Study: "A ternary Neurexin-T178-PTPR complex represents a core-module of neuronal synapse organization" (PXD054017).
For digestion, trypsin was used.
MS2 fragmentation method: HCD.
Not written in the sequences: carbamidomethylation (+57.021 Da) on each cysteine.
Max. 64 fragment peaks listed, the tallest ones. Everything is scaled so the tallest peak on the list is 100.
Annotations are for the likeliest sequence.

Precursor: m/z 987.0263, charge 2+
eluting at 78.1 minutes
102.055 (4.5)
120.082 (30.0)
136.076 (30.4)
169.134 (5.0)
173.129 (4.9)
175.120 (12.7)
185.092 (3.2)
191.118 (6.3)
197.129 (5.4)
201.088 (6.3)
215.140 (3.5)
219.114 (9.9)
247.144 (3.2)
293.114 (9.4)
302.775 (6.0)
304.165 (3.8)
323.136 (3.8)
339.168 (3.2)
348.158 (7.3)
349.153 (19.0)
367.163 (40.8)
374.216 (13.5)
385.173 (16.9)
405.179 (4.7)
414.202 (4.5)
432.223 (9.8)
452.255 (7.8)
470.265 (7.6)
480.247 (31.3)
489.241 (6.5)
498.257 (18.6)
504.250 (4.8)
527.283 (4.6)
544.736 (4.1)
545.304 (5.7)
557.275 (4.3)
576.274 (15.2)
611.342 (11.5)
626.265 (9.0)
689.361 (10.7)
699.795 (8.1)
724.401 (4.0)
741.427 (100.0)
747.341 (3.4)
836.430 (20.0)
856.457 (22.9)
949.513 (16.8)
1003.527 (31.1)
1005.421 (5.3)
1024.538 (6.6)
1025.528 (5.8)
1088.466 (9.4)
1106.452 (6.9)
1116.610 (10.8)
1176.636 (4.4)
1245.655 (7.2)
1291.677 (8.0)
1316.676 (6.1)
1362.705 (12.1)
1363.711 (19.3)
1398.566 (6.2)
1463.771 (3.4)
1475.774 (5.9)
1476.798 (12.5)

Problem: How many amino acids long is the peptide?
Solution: 18 residues in total.

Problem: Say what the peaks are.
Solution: y1 at 175.120, y3 at 374.216, y4 at 489.241, y5 at 576.274, y6 at 689.361, y7 at 836.430, y8 at 949.513, y10 at 1176.636, y11 at 1291.677, y12 at 1362.705, y13 at 1475.774, b4 at 385.173, b5 at 498.257, b6 at 611.342, b10 at 1024.538, b4-H2O at 367.163, b5-H2O at 480.247, a5 at 470.265, int IADN at 414.202, Imm-F at 120.082, y12 isotope at 1363.711

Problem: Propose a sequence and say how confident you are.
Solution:
#1 (pyro)-QATTIIADNIIFLSDQAR, probability 99%
Probable co-eluting peptide: TVGM(ox)VAGDEETYEVFAELFDPVIQER (3+, m/z 987.47): y2 at 304.165, b4 at 405.179, y3 at 432.223, b5 at 504.250, y4 at 545.304, y6 at 741.427, b8 at 747.341, y7 at 856.457, y8 at 1003.527, b10 at 1005.421, y9 at 1116.610, y10 at 1245.655